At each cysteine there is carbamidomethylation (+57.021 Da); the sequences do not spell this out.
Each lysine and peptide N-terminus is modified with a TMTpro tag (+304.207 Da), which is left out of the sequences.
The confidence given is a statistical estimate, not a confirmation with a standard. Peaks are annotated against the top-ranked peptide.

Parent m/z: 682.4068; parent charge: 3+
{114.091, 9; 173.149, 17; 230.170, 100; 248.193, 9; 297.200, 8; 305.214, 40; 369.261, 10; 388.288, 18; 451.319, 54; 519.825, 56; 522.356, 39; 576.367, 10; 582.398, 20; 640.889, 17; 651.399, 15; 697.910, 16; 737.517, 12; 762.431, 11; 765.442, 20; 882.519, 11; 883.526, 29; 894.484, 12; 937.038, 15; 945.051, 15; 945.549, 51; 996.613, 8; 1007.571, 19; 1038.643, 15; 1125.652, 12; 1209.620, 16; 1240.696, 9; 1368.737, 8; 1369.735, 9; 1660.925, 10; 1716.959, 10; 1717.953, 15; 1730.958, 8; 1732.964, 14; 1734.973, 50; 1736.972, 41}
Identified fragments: 451.319 y1, 522.356 y2, 651.399 y3, 765.442 y4, 894.484 y5, 1007.571 y6, 1209.620 y8, 737.517 b1, 369.261 b1(2+), 1038.643 b4, 519.825 b4(2+), 576.367 b5(2+), 640.889 b6(2+), 697.910 b7(2+), 762.431 b8(2+), 305.214 whole tag
Match: KVSDLENEAK
Estimated confidence: almost certain, 99%
Not ruled out: nothing close
Mods: only the fixed ones | Chemical formula: C71[13C]21H156N16[15N]6O28 | Precursor mass error: -0.0 ppm | Backbone bonds with an ion: 8 of 9 | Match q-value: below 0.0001 | Residues the ladder does not order: S3-D4

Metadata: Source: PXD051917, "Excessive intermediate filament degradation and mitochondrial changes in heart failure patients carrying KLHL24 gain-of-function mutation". In terms of species, the sample is from Homo sapiens. Proteins were digested with trypsin. Instrument: Orbitrap Exploris 480 (fragmentation by HCD).